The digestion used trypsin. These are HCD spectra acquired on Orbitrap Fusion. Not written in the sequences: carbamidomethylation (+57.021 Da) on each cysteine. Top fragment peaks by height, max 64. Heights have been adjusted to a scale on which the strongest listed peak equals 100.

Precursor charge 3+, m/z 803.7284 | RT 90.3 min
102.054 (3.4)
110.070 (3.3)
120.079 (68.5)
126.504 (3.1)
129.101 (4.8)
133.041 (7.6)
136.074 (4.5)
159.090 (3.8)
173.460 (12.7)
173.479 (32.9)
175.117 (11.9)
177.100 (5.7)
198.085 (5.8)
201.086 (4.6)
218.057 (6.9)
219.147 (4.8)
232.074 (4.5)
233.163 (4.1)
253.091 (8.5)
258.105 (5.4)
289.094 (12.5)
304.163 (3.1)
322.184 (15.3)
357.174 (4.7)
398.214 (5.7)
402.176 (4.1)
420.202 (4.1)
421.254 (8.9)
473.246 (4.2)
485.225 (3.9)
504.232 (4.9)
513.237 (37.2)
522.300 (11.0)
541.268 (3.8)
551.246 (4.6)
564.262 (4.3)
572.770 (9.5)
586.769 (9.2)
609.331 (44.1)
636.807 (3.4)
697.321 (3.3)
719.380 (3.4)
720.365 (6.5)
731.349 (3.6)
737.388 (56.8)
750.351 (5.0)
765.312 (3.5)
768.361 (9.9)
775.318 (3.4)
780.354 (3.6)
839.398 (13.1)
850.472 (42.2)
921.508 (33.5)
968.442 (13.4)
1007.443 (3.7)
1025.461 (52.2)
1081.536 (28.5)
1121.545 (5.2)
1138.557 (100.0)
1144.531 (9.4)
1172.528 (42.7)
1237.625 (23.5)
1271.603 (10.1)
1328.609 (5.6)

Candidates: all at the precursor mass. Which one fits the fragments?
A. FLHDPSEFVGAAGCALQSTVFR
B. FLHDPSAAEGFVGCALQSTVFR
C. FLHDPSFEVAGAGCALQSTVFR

B fits best.

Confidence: 0.99
What each peak is: y10 (1138.557), immonium F (120.079), y6 (737.388), b10 (1025.461), y5 (609.331), b11 (1172.528), y7 (850.472), b4 (513.237), y8 (921.508), y9 (1081.536), y11 (1237.625), y2 (322.184), b9 (968.442), b8 (839.398), GCA internal (289.094), y1 (175.117), y4 (522.300), b12 (1271.603), b7 (768.361), a11 (1144.531), b11²⁺ (586.769), y3 (421.254), HD internal (253.091), immonium C(cam) (133.041), GC internal (218.057), y6-NH3 (720.365), b3 (398.214), b13 (1328.609), AEG internal (258.105), b7-H2O (750.351), b10-H2O²⁺ (504.232), AE internal (201.086), CA internal (232.074), b8²⁺ (420.202), a2 (233.163), GCAL internal (402.176), y9²⁺ (541.268), b10-H2O (1007.443), y6-H2O (719.380), immonium E (102.054), immonium H (110.070), b6 (697.321), GFV internal (304.163)